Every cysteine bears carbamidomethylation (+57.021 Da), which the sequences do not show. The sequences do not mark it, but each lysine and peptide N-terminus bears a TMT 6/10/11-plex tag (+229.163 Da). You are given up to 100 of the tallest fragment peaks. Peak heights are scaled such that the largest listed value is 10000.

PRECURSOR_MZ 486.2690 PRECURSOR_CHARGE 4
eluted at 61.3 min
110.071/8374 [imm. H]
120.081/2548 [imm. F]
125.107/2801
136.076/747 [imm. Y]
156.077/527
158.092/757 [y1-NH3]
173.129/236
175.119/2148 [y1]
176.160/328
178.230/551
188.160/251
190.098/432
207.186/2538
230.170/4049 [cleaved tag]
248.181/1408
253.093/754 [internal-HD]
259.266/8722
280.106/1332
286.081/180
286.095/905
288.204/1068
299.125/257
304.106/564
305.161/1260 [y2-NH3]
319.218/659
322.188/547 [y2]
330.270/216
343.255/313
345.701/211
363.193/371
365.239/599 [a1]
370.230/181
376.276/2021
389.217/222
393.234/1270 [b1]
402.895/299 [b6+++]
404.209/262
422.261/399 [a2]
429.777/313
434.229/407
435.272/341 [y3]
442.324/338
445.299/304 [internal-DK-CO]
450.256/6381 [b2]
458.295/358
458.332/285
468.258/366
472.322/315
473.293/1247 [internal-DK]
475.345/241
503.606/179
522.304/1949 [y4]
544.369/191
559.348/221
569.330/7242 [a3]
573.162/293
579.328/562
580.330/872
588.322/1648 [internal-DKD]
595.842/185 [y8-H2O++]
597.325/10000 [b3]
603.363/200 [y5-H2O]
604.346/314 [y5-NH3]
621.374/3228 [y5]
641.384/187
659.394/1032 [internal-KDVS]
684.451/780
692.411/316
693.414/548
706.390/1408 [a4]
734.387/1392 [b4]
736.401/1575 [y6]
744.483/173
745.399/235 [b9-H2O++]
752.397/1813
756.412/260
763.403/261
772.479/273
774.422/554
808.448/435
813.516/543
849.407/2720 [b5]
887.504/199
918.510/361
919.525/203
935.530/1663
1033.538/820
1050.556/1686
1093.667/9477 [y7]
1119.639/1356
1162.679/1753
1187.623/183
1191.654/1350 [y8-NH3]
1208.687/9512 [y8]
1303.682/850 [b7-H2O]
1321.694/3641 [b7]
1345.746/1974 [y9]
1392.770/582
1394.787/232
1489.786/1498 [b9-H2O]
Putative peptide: YGFHDKDVSIFR (prob. 0.99)
Cleavages seen: 11 of 11; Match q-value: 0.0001; Source protein: Iron-sulfur cluster assembly protein SufB (sufB, O32162); Location: 13-24; Precursor neutral mass: 1941.047 Da; Residues the ladder does not order: none

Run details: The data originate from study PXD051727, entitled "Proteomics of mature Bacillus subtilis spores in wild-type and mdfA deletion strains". The sample material stems from Bacillus subtilis PY79. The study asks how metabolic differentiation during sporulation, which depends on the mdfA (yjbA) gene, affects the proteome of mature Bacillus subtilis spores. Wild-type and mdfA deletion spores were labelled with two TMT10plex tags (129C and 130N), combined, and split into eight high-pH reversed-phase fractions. Conditions of this sample: strain: PY79; material: mature spores; extract: high pH reversed-phase peptide fraction; fraction: 6. The protease used was trypsin. Measurements were performed with Orbitrap Fusion as the instrument.